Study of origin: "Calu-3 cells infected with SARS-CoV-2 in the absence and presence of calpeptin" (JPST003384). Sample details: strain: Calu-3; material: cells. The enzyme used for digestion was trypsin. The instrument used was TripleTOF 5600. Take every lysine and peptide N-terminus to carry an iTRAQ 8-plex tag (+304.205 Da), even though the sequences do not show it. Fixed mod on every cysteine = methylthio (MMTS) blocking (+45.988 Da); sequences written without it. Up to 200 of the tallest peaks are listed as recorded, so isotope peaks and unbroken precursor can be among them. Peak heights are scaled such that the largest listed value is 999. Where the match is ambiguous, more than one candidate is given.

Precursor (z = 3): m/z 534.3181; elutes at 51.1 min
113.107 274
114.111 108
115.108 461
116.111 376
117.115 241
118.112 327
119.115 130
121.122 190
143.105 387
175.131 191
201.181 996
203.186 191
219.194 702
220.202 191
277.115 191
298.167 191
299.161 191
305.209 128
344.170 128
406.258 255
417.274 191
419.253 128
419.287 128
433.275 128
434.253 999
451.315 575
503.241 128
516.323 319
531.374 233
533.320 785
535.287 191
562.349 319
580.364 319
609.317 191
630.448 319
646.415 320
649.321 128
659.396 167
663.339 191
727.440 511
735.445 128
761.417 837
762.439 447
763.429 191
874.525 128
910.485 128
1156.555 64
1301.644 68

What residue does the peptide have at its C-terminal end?
Lysine (K).

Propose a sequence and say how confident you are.
EVLDLFEK
Confidence in the match: 98%

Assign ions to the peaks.
reporter 113.107 | reporter 114.111 | reporter 115.108 | reporter 116.111 | reporter 117.115 | reporter 118.112 | reporter 119.115 | reporter 121.122 | a1 406.258 | b1 434.253 | y1 451.315 | y2-18 562.349 | y2 580.364 | b3 646.415 | y3 727.440 | b5 874.525

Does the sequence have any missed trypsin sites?
Count: 0.

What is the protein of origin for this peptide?
Protein diaphanous homolog 2 (DIAPH2, O60879), residues 105 to 112.